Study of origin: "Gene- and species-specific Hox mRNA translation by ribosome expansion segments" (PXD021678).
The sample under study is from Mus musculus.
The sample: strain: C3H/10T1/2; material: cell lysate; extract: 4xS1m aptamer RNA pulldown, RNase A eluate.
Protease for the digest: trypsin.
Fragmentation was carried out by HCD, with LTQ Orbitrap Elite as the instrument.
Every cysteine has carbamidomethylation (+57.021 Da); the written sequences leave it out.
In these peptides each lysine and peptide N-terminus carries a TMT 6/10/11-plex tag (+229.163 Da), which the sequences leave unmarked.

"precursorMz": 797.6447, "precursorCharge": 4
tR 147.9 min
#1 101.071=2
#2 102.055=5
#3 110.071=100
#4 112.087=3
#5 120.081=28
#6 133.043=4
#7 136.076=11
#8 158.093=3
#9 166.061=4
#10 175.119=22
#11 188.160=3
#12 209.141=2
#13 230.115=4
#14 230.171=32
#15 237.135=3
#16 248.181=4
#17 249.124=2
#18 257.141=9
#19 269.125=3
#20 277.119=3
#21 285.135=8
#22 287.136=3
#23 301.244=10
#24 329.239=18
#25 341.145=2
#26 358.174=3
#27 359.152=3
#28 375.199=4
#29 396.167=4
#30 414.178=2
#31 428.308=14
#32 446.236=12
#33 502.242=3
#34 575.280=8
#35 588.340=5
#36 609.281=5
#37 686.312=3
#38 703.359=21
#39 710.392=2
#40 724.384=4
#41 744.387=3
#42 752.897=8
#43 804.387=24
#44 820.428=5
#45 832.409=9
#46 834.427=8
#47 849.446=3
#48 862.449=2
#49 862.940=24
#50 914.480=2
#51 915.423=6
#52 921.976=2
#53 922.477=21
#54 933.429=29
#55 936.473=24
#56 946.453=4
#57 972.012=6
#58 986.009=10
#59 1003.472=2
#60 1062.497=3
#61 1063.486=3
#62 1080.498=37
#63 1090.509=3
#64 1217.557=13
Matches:
#1 VVCDENGSKGYGFVHFETQEAAER 0.99
Mods: only the fixed ones; Chemical formula: C133[13C]8H213N35[15N]2O45S; Calculated mass: 3186.5446 Da; Mass error: +1.6 ppm; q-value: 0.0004; Protein match: Polyadenylate-binding protein 1 (Pabpc1, P29341); Location: 130-153; Taxon: Mus musculus; Order not shown by the fragments: D4-E5, T18-Q19, A22-E23
Assignments: {"110.07": "H immonium", "1080.50": "y9", "230.17": "tag ion", "933.43": "y8", "120.08": "F immonium", "936.47": "b13++", "862.94": "b12++", "804.39": "y7", "175.12": "y1", "329.24": "b1", "428.31": "b2", "1217.56": "y10", "446.24": "y4", "136.08": "Y immonium", "301.24": "a1", "986.01": "b14++", "257.14": "internal HF-CO", "832.41": "b5", "285.14": "internal HF", "834.43": "b11++", "752.90": "b10++", "575.28": "y5", "915.42": "y8-H2O", "609.28": "y10++", "102.06": "E immonium", "588.34": "b3", "375.20": "y3", "724.38": "b9++", "133.04": "C(cam) immonium", "396.17": "internal HFE-H2O", "946.45": "b6", "230.12": "internal TQ", "358.17": "y3-NH3", "287.14": "y2-NH3", "237.14": "internal VH", "686.31": "y6-NH3", "158.09": "y1-NH3", "277.12": "internal FE", "1062.50": "y9-H2O", "744.39": "b10-NH3++", "1090.51": "b8", "112.09": "R-NH3 immonium", "209.14": "internal VH-CO", "1003.47": "b7", "249.12": "internal FE-CO", "414.18": "internal HFE", "101.07": "Q immonium"}